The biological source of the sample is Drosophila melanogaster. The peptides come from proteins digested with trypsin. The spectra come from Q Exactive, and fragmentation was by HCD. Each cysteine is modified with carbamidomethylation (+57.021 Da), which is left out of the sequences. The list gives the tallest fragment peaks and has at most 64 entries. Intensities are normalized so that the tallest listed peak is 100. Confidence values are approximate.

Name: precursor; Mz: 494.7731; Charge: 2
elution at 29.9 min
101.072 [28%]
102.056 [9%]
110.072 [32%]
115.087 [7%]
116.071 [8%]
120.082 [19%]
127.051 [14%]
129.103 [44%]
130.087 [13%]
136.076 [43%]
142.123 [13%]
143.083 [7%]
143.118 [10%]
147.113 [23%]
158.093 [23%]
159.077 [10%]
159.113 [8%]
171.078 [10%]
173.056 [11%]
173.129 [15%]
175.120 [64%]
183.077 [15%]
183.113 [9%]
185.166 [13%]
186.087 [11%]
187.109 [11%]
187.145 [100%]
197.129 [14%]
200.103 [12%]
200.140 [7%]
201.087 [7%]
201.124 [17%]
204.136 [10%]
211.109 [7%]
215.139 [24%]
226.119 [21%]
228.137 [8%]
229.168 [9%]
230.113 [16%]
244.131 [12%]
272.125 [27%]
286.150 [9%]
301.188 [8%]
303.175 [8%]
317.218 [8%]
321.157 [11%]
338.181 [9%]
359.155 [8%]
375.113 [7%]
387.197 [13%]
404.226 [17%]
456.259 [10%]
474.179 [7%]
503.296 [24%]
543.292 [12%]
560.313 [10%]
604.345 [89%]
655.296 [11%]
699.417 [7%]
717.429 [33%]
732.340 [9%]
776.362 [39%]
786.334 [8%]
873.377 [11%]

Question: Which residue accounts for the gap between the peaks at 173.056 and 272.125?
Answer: The difference is 99.069, which corresponds to valine (V), residue mass 99.068.

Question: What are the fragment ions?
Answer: 175.120 is y1, 303.175 is y2, 404.226 is y3, 503.296 is y4, 604.345 is y5, 717.429 is y6, 173.056 is b2, 272.125 is b3, 158.093 is y1-NH3, 286.150 is y2-NH3, 387.197 is y3-NH3, 699.417 is y6-H2O, 244.131 is a3, 101.072 is immonium Q

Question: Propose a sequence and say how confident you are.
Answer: GDVITVTQR (confident, 99%)

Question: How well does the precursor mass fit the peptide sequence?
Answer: That is an error of -3.3 ppm, since the calculated m/z is 494.7747.

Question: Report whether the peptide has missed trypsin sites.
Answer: It has none.

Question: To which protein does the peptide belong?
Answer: Rho-type guanine nucleotide exchange factor, isoform F (RtGEF, A8DZ19), residues 26 to 34.